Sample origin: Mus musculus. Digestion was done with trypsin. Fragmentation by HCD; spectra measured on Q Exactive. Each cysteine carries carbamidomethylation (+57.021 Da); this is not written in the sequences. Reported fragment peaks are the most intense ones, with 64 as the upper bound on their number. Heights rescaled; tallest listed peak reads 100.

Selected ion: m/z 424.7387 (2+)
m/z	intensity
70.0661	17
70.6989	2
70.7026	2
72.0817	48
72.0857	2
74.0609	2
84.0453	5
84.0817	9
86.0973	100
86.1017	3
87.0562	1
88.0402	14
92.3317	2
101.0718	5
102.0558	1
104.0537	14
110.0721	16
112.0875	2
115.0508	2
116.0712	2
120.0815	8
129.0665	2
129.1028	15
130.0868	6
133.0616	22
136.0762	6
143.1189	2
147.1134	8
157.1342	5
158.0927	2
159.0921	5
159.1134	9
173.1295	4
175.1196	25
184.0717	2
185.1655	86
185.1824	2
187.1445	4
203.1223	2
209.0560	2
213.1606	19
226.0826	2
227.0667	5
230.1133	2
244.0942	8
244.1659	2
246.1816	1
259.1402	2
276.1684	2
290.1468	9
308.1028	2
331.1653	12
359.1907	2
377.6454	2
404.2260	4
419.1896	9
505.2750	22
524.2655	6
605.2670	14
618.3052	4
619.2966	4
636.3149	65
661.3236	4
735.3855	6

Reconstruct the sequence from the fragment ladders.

Precursor m/z = 424.7387, charge = 2+, neutral mass = 847.463 Da.

The y ladder begins at 19.018 (water plus a proton) and is read from the C-terminus:
y1 175.1196: +156.1018 = R
y2 276.1684: +101.0488 = T
y3 404.2260: +128.0576 = Q
y4 505.2750: +101.0490 = T
y5 636.3149: +131.0399 = M
y6 735.3855: +99.0706 = V
MH+ - last y ion: 113.08 = L/I

Match = LVMTQTR, mass (calc.) = 847.459 Da. Caveat: nothing in these steps tells L from I.

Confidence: 99%
Identified fragments: 72.0817 (imm(V)), 74.0609 (imm(T)), 84.0453 (imm(Q-NH3)), 86.0973 (imm(L/I)), 101.0718 (imm(Q)), 104.0537 (imm(M)), 112.0875 (imm(R-NH3)), 158.0927 (y1-NH3+), 175.1196 (y1+), 185.1655 (a2+), 213.1606 (b2+), 230.1133 (internal TQ), 259.1402 (y2-NH3+), 276.1684 (y2+), 331.1653 (internal TQT), 359.1907 (y6-H2O++), 404.2260 (y3+), 505.2750 (y4+), 618.3052 (y5-H2O+), 636.3149 (y5+), 735.3855 (y6+)